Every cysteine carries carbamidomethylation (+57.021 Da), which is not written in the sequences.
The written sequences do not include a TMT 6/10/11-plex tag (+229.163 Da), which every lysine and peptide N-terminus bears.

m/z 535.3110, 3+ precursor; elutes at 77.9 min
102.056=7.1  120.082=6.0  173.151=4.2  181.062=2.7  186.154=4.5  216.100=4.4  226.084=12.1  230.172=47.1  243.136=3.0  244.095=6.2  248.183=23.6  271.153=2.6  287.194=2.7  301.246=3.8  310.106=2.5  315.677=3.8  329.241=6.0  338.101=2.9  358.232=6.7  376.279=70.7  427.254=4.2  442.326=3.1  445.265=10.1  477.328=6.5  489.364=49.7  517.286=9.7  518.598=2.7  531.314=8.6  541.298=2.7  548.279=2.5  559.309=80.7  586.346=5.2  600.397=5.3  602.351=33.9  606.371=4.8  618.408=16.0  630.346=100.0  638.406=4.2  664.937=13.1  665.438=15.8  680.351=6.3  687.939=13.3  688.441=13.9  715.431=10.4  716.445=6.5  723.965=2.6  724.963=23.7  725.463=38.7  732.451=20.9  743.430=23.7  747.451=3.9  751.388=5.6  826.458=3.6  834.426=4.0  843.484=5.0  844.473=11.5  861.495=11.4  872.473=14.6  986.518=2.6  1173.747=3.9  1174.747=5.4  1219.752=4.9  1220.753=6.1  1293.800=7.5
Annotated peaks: 630.346 (b5); 559.309 (b4); 376.279 (y1); 489.364 (y2); 230.172 (cleaved tag); 602.351 (a5); 743.430 (b6); 732.451 (y4); 618.408 (y3); 872.473 (b7); 226.084 (int. EN-H2O); 844.473 (y5-NH3); 861.495 (y5); 715.431 (y4-NH3); 445.265 (b3); 531.314 (a4); 102.056 (imm(E)); 358.232 (b2); 244.095 (int. EN); 600.397 (y3-H2O); 843.484 (y5-H2O); 216.100 (int. EN-CO); 427.254 (b3-H2O); 243.136 (int. LE); 287.194 (b1); 541.298 (b4-H2O); 986.518 (b8)
Proposed sequence: GASNALENELK
How sure: confident, 99%
PTMs: only the fixed ones
Chemical formula: C63[13C]8H120N16[15N]2O23
Share of listed intensity explained: 67%
Observed mass: 1602.911 Da

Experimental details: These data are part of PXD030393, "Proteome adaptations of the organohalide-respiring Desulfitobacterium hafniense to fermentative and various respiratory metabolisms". Material from Desulfitobacterium hafniense DCB-2 was analysed. Digestion was done with trypsin. Spectra were recorded on Orbitrap Fusion Lumos using HCD fragmentation.